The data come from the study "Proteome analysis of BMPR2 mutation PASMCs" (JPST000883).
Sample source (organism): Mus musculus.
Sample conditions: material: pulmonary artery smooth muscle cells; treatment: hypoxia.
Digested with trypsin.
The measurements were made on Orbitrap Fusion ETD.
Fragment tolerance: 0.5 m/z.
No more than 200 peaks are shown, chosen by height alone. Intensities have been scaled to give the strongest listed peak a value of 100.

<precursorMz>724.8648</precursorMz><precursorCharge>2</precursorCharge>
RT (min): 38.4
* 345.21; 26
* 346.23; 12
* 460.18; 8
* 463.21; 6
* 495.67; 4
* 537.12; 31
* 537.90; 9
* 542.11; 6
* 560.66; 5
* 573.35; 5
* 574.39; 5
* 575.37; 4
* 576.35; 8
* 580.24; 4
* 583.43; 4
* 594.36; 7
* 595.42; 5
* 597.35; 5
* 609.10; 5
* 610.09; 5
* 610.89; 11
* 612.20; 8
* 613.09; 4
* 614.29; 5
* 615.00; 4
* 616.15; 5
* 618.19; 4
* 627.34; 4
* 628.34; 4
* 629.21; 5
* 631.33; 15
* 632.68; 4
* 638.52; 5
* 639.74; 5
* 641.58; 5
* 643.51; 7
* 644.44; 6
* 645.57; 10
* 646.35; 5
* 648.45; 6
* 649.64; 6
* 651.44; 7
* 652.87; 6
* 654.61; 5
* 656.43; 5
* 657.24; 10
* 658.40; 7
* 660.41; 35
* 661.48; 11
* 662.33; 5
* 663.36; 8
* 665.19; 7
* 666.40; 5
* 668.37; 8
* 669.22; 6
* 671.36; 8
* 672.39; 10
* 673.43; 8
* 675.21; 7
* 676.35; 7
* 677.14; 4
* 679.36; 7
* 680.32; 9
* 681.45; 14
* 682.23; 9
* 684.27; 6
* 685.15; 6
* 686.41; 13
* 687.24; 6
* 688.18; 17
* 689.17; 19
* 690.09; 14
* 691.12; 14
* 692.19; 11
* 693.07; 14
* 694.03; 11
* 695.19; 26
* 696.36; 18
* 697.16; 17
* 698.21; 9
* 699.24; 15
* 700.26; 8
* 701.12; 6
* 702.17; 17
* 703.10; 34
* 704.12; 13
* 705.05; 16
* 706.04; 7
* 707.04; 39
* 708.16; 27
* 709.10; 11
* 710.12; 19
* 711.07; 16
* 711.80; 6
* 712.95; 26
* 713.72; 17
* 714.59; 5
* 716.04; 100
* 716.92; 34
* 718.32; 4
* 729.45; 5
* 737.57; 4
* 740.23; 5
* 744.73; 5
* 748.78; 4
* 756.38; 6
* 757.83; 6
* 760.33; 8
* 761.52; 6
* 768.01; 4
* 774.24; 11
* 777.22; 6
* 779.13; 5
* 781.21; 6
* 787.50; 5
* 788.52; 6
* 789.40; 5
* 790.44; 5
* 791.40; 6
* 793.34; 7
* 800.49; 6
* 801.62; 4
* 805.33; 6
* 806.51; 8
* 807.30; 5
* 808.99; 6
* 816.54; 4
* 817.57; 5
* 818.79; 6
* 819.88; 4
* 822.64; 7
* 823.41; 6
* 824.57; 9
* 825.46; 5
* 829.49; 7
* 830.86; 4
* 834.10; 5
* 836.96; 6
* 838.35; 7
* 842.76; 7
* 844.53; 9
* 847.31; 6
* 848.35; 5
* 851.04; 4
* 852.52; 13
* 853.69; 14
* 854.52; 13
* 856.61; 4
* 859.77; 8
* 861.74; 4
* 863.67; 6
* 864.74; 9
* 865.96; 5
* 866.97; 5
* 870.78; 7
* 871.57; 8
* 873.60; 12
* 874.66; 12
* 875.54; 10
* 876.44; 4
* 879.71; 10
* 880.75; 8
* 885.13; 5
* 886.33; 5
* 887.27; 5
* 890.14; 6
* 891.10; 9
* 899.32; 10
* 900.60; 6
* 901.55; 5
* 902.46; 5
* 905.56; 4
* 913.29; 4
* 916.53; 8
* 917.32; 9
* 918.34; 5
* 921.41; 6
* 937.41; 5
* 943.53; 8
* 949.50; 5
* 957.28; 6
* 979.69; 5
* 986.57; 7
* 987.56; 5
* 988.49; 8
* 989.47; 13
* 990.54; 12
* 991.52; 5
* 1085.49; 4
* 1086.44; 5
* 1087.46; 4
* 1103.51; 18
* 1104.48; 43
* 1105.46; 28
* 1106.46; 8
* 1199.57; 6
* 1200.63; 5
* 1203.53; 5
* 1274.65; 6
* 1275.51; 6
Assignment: TGATEHYLINVCK
Estimated confidence: 75%
Matched peaks: 345.21: y6 2+; 460.18: b5; 463.21: y4; 576.35: y5; 597.35: b6; 672.39: y6-NH3; 716.04: parent-H2O 2+; 760.33: b7; 852.52: y7; 873.60: b8; 986.57: b9; 987.56: b9 iso1; 989.47: y8; 1199.57: b11; 1200.63: b11 iso1